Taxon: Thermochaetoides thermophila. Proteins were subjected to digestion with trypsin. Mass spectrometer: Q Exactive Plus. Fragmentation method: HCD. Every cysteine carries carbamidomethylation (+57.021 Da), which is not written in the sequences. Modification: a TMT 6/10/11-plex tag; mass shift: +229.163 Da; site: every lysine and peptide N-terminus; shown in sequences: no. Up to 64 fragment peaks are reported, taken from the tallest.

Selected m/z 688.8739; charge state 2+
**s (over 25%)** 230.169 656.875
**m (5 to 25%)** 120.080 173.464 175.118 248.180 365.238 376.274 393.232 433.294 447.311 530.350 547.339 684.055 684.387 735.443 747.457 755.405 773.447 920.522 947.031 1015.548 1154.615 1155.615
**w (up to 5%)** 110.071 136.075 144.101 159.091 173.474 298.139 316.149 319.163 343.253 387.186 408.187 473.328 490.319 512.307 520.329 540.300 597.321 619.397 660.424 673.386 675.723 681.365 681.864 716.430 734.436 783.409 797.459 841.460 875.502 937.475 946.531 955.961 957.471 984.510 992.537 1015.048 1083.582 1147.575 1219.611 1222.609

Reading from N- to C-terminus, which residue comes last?
It is lysine (K).

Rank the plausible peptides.
YFGWM[Oxidation]AK (0.99)

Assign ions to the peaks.
120.080: immonium F | 136.075: immonium Y | 159.091: immonium W | 230.169: cleaved tag | 365.238: a1 | 376.274: y1 | 393.232: b1 | 447.311: y2 | 512.307: a2 | 530.350: y3-CH4SO | 540.300: b2 | 597.321: b3 | 656.875: prec-CH4SO²⁺ | 716.430: y4-CH4SO | 773.447: y5-CH4SO | 920.522: y6-CH4SO | 937.475: b6-CH4SO | 984.510: y6

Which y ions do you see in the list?
y1, y2 and y6.

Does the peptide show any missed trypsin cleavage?
None.